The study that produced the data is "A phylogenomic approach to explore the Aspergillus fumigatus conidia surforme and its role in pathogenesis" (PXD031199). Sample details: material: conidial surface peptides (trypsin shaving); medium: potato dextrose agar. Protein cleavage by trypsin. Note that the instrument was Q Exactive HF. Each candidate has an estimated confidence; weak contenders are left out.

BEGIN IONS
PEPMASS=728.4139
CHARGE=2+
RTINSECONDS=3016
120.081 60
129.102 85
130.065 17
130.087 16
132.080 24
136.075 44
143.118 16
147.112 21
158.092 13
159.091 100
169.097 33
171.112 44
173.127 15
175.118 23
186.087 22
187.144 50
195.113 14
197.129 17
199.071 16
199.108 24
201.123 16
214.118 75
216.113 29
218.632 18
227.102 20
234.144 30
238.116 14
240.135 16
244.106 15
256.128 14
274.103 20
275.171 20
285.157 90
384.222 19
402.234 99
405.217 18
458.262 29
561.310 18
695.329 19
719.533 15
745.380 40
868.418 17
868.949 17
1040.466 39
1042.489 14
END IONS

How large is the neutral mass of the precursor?
The value is 1454.813 Da, the product of (m/z − 1.00728) and 2.

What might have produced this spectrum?
VNAVTLLGQSAPASK
Probability correct: 99%

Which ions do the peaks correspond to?
402.234 is y4 | 285.157 is b3 | 129.102 is y1-H2O | 214.118 is b2 | 745.380 is y8 | 234.144 is y2 | 147.112 is y1 | 384.222 is b4 | 130.087 is y1-NH3 | 240.135 is int. APA | 238.116 is int. SAP-H2O | 256.128 is int. SAP

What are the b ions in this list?
b2, b3 and b4.

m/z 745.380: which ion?
m/z 745.380 corresponds to y8, i.e. the last 8 residues (GQSAPASK), charge 1+.